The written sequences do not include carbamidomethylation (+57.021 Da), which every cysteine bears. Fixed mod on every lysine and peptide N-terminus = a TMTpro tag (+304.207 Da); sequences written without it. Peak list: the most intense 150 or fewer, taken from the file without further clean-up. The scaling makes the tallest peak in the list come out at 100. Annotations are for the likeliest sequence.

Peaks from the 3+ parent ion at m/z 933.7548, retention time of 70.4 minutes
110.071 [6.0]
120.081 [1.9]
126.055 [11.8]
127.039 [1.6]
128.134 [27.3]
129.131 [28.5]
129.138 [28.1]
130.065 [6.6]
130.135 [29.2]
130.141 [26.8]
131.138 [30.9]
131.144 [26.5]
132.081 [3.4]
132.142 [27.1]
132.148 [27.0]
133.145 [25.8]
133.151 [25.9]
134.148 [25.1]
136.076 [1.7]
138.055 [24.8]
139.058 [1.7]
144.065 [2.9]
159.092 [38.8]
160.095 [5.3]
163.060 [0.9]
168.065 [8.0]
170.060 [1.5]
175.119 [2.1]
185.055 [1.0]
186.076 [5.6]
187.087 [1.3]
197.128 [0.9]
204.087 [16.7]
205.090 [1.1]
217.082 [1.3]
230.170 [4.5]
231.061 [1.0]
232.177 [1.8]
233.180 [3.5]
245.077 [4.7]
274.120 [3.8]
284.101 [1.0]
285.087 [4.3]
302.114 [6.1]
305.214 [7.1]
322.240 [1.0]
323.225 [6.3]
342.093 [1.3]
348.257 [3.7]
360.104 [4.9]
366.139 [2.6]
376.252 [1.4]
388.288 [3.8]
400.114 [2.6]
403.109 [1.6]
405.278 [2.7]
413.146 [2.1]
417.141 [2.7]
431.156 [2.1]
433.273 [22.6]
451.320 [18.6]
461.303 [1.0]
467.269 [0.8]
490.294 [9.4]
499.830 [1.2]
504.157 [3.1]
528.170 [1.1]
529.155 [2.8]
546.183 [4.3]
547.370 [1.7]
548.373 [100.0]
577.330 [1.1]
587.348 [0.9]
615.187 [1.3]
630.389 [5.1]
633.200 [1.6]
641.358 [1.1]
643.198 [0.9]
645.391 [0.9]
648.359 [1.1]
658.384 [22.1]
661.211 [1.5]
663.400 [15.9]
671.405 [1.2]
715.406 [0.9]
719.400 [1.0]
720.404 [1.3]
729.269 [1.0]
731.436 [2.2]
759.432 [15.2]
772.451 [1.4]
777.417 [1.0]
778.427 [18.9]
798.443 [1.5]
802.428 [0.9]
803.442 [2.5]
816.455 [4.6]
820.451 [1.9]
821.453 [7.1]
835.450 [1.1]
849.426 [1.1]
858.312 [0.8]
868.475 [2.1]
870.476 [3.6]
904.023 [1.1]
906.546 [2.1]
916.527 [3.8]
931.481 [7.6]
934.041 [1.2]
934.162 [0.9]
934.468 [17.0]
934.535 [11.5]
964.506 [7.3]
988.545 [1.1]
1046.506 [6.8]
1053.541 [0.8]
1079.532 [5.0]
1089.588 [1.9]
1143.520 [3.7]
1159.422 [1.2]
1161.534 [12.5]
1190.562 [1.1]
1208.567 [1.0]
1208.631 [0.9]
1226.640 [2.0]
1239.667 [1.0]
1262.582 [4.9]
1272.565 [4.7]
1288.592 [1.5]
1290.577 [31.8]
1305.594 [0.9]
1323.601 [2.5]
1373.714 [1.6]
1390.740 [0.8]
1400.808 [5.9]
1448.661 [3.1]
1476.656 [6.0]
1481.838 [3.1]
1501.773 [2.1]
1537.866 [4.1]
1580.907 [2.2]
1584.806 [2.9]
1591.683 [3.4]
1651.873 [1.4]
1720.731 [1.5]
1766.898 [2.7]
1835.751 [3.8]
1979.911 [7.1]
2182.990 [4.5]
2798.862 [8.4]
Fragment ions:
128.134,reporter
129.131,reporter
129.138,reporter
130.135,reporter
130.141,reporter
131.138,reporter
131.144,reporter
132.142,reporter
132.148,reporter
133.145,reporter
133.151,reporter
134.148,reporter
159.092,W immonium
160.095,W immonium iso1
217.082,int. DE-28
231.061,int. DD
245.077,int. DE
274.120,int. WD-28
302.114,int. WD
305.214,intact tag
342.093,int. DDE-18
360.104,int. DDE
403.109,int. GDDD
405.278,a1
413.146,int. DEW-18
417.141,int. DWD
431.156,int. DEW
433.273,b1
451.320,y1
490.294,b2
546.183,int. DDEW
548.373,y2
587.348,b3
630.389,a4
641.358,b4-17
645.391,y3-18
658.384,b4
663.400,y3
731.436,a5
759.432,b5
778.427,y4
798.443,b6-18
816.455,b6
931.481,b7
964.506,y5
1046.506,b8
1079.532,y6
1143.520,b9-18
1161.534,b9
1190.562,y7-18
1208.567,y7
1262.582,a10
1272.565,b10-18
1290.577,b10
1305.594,y8-18
1323.601,y8
1448.661,a11
1476.656,b11
1591.683,b12
1720.731,b13
1835.751,b14
Potential peptides: {"QGPATGDDDEWDEDWDDPK": 0.99}
Modified residues: only the fixed ones
Theoretical neutral mass: 2798.2441 Da
Share of listed intensity explained: 73%
Specificity: one end was not made by the enzyme
Order not fixed by the main ion series: none

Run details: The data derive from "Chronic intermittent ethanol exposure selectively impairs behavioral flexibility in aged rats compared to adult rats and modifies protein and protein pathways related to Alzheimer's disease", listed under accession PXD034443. Source organism: Rattus norvegicus. Sample conditions: material: hippocampus; time: aged (70 weeks old at start); tmt mix: ethanol gavage and water gavage rats; fraction: 24. The enzyme used for digestion was trypsin. The peptides were measured on Q Exactive HF.